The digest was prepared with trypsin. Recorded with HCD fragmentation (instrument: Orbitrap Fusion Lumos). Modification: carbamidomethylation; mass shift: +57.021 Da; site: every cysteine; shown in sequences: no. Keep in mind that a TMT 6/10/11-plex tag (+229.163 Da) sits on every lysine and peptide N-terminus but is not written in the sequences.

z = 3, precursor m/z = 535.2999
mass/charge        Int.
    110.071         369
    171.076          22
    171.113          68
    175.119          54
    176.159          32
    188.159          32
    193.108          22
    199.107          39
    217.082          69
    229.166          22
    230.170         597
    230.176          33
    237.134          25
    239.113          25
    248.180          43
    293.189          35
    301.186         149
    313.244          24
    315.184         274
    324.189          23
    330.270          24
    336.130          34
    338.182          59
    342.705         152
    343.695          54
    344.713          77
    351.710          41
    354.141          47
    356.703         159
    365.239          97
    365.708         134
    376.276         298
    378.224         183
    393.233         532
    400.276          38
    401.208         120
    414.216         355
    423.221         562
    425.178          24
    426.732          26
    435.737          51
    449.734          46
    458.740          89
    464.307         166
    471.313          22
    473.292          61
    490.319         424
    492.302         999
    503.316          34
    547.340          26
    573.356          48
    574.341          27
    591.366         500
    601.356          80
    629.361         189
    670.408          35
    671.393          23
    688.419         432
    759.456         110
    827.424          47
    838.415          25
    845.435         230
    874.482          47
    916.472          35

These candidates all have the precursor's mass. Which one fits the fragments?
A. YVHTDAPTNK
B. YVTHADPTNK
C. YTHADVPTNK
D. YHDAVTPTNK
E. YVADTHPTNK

(A)

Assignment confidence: very strong, 99%
Annotation: {"Imm-H": 110.071, "int PT-CO": 171.113, "int PT": 199.107, "int TD": 217.082, "whole tag": 230.170, "int VH": 237.134, "int HT": 239.113, "b3²⁺": 315.184, "int HTD-H2O": 336.130, "int VHT": 338.182, "y4²⁺": 344.713, "int HTD": 354.141, "b4-H2O²⁺": 356.703, "a1": 365.239, "b4²⁺": 365.708, "y1": 376.276, "b1": 393.233, "b5-H2O²⁺": 414.216, "b5²⁺": 423.221, "int HTDA": 425.178, "b6-H2O²⁺": 449.734, "b6²⁺": 458.740, "a2": 464.307, "y2-NH3": 473.292, "y2": 490.319, "b2": 492.302, "y3-H2O": 573.356, "y3-NH3": 574.341, "y3": 591.366, "b3": 629.361, "y4-H2O": 670.408, "y4-NH3": 671.393, "y4": 688.419, "y5": 759.456, "b5-H2O": 827.424, "b5": 845.435, "y6": 874.482, "b6": 916.472}